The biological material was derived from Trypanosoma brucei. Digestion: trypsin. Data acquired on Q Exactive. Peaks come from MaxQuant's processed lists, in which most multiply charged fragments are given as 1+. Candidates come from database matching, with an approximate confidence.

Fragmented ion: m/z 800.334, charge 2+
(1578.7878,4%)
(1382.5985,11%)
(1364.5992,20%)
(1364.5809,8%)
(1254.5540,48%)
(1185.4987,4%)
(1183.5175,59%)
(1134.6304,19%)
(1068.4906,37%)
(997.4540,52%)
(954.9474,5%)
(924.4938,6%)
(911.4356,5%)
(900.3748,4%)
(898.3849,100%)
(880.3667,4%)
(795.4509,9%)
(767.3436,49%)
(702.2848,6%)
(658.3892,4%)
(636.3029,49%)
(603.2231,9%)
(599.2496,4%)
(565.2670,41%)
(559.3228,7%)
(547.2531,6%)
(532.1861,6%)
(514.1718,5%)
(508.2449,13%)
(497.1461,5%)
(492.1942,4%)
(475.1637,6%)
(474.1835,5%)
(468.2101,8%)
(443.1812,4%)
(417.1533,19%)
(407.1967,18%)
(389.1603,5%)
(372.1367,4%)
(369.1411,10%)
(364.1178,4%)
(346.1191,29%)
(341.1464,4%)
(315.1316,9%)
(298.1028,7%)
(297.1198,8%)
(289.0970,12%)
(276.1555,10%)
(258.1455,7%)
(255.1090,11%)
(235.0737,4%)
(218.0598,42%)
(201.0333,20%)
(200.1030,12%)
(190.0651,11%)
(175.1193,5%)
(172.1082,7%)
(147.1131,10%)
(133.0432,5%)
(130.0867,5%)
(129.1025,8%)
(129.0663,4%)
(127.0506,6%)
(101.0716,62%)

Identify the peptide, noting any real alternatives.
GC(cam)QADAVMMAGTMEK
Est. probability: 99%

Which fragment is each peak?
| m/z | ion |
|---|---|
| 101.07 | imm Q |
| 129.07 | int(AG) |
| 129.10 | y1-H2O |
| 130.09 | y1-NH3 |
| 133.04 | imm C(cam) |
| 147.11 | y1 |
| 172.11 | int(QA-CO) |
| 190.07 | a2 |
| 200.10 | int(QA) |
| 218.06 | b2 |
| 258.15 | y2-H2O |
| 276.16 | y2 |
| 289.10 | int(C(cam)Q) |
| 315.13 | int(QAD) |
| 346.12 | b3 |
| 389.16 | a4 |
| 407.20 | y3 |
| 417.15 | b4 |
| 475.16 | int(C(cam)QAD) |
| 508.24 | y4 |
| 514.17 | b5-H2O |
| 532.19 | b5 |
| 547.25 | y5-H2O |
| 565.27 | y5 |
| 603.22 | b6 |
| 636.30 | y6 |
| 702.28 | b7 |
| 767.34 | y7 |
| 880.37 | y8-H2O |
| 898.38 | y8 |
| 997.45 | y9 |
| 1068.49 | y10 |
| 1183.52 | y11 |
| 1254.55 | y12 |
| 1364.60 | y13-H2O |

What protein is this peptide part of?
Metacaspase (Tb11.02.0730, Q386I9), residues 101 to 115.